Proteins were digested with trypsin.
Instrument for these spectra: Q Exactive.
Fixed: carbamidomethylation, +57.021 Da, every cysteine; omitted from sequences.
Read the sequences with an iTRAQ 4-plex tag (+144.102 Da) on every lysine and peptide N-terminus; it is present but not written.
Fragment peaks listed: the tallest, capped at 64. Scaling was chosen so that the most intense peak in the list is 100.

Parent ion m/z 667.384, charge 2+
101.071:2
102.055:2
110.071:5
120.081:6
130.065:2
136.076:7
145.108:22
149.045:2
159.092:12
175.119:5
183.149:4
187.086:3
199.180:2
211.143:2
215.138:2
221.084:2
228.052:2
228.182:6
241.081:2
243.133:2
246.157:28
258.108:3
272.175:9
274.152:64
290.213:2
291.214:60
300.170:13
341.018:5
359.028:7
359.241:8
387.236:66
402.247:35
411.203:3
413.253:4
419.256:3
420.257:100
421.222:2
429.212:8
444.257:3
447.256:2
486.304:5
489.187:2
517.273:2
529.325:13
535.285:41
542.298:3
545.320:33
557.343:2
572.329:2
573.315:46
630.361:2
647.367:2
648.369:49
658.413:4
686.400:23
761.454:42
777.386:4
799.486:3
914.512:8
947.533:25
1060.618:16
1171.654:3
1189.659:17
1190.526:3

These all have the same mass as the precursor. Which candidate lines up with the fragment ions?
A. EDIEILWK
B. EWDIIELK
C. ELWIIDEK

C, peptide ELWIIDEK. Matched b and y ion counts: 3 for A, 3 for B and 13 for C.

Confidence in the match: 0.99
Assigned peaks: {"y1": 291.214, "y2": 420.257, "y3": 535.285, "y4": 648.369, "y5": 761.454, "y6": 947.533, "y7": 1060.618, "b1": 274.152, "b2": 387.236, "b3": 573.315, "b4": 686.400, "b5": 799.486, "b6": 914.512, "y2-H2O": 402.247, "y3-H2O": 517.273, "y4-H2O": 630.361, "a1": 246.157, "a2": 359.241, "a3": 545.320, "int(LW-CO)": 272.175, "int(LW)": 300.170, "int(LWI)": 413.253, "imm E": 102.055, "imm W": 159.092, "whole tag": 145.108}